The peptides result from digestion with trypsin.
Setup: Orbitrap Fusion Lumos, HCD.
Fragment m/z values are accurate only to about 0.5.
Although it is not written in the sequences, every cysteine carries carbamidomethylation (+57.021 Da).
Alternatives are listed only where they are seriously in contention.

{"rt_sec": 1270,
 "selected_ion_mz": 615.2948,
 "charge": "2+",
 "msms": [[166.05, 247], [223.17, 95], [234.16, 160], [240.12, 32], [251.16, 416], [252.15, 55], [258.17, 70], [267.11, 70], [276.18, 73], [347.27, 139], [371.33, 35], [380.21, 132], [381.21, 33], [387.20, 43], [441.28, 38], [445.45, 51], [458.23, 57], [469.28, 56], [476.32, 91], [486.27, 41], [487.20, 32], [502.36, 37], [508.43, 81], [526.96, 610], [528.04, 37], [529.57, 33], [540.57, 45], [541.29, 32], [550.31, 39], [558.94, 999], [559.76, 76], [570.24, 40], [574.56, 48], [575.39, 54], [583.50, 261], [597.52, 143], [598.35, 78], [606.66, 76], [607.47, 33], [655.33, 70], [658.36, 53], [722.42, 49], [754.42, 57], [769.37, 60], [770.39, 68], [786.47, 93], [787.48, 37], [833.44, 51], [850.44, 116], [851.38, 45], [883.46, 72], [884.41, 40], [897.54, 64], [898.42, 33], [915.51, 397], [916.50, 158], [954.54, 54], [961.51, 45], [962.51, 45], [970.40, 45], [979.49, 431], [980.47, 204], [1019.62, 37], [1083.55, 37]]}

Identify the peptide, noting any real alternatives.
IHEQM[Oxidation]VEAEK [high]

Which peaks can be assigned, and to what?
a2+ at 223.17 | b2-NH3+ at 234.16 | b2+ at 251.16 | y2-H2O+ at 258.17 | y2+ at 276.18 | y3+ at 347.27 | b3+ at 380.21 | b3+ isotope at 381.21 | y4-H2O+ at 458.23 | y4+ at 476.32 | b4+ at 508.43 | y9++ at 558.94 | y5+ at 575.39 | b5+ at 655.33 | y6+ at 722.42 | b6+ at 754.42 | y7-NH3+ at 833.44 | y7+ at 850.44 | y7+ isotope at 851.38 | b7+ at 883.46 | b7+ isotope at 884.41 | b8+ at 954.54 | y8-H2O+ at 961.51 | y8-NH3+ at 962.51 | y8+ at 979.49 | y8+ isotope at 980.47 | b9+ at 1083.55

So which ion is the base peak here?
m/z 558.94, ion y9++, the last 9 residues (HEQMVEAEK), charge 2+.

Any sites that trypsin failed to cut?
None.

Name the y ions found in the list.
y2, y3, y4, y5, y6, y7, y8 and y9.

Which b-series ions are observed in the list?
b2, b3, b4, b5, b6, b7, b8 and b9.